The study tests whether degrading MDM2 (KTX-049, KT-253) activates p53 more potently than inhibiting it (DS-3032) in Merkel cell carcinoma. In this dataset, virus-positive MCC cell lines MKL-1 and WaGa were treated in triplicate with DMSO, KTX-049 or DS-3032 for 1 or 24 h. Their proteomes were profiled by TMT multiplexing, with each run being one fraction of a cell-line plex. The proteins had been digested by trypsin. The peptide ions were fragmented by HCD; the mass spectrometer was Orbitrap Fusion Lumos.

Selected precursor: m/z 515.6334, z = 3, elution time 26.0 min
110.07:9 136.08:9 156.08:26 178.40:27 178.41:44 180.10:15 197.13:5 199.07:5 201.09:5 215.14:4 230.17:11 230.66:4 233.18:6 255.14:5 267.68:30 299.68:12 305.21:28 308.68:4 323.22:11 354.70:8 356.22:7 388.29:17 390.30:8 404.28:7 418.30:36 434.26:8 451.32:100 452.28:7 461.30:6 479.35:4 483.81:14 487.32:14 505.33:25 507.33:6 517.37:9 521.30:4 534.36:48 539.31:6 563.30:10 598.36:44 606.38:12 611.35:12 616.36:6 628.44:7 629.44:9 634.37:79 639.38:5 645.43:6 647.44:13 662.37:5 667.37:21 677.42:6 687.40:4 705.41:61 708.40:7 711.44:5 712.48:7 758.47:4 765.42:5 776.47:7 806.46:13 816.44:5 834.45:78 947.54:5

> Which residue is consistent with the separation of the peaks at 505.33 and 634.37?
They sit 129.04 apart, and that matches glutamate (E) (residue mass 129.04).

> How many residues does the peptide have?
A total of 8 residues.

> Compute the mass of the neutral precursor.
A neutral mass of 1543.878 Da follows from (m/z − 1.00728) × 3.

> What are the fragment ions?
201.09: EA internal, 267.68: y2-CH4SO++, 299.68: y2++, 305.21: intact tag, 356.22: y3++, 390.30: a1, 418.30: b1, 451.32: y1, 487.32: b2-H2O, 505.33: b2, 534.36: y2-CH4SO, 598.36: y2, 606.38: a3, 616.36: b3-H2O, 634.37: b3, 647.44: y3-CH4SO, 677.42: a4, 687.40: b4-H2O, 705.41: b4, 711.44: y3, 806.46: a5, 816.44: b5-H2O, 834.45: b5, 947.54: b6

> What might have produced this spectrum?
[+304.2071]-LSEAELM[+15.9949]K[+304.2071] (almost certain)

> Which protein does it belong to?
Optineurin (OPTN, Q96CV9), residues 320 to 327.

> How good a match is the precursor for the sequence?
Against the calculated m/z of 515.6332, the error is +0.4 ppm.

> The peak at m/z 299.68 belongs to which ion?
m/z 299.68 is labelled y2++, which refers to the last 2 residues (MK), charge 2+.

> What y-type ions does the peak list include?
y1, y2 and y3.